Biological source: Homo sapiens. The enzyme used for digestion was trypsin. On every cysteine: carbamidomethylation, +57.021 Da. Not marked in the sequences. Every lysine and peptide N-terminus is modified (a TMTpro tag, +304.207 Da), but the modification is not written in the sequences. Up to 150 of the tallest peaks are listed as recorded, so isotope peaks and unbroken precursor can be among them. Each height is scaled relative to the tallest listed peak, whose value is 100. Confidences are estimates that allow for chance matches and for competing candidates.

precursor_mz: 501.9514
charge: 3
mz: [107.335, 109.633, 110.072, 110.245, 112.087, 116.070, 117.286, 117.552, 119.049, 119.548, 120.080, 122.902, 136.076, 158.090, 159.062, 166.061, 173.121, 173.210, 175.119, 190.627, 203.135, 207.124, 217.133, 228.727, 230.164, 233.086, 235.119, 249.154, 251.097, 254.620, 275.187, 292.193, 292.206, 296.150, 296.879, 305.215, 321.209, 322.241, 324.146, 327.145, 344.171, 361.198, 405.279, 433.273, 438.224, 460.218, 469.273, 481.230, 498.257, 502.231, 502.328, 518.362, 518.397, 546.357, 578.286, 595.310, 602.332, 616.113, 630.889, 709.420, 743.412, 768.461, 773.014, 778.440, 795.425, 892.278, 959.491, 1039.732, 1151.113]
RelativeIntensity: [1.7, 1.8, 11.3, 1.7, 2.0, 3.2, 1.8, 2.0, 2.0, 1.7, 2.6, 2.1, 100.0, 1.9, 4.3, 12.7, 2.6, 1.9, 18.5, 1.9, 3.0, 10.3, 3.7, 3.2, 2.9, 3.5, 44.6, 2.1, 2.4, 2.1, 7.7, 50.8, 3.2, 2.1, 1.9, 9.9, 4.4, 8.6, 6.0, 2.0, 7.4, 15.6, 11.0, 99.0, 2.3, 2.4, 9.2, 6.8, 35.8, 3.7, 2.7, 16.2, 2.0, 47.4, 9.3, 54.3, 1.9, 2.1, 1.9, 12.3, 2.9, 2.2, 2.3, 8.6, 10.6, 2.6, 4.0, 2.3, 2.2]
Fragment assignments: 175.12 is y1+ +R, 361.20 is y2+ +W, 498.26 is y3+ +H, 595.31 is y4+ +P, 795.43 is y6+ +SL, 433.27 is b1+ +Q, 546.36 is b2+ +L, 709.42 is b3+ +Y, 158.09 is y1-NH3+, 344.17 is y2-NH3+, 481.23 is y3-NH3+, 578.29 is y4-NH3+, 778.44 is b4-H2O+, 405.28 is a1+, 518.36 is a2+, 207.12 is int(PH-CO), 235.12 is int(PH), 296.15 is int(HW-CO), 324.15 is int(HW), 110.07 is Imm-H, 112.09 is Imm-R-NH3, 136.08 is Imm-Y, 305.22 is whole tag
Best hit: QLYSLPHWR (0.99)
Molecular formula: C65[13C]7H107N17[15N]2O16; Error: +0.3 ppm; Backbone bonds with an ion: 7 of 8; Organism: Homo sapiens; Residues the ladder does not order: S4-L5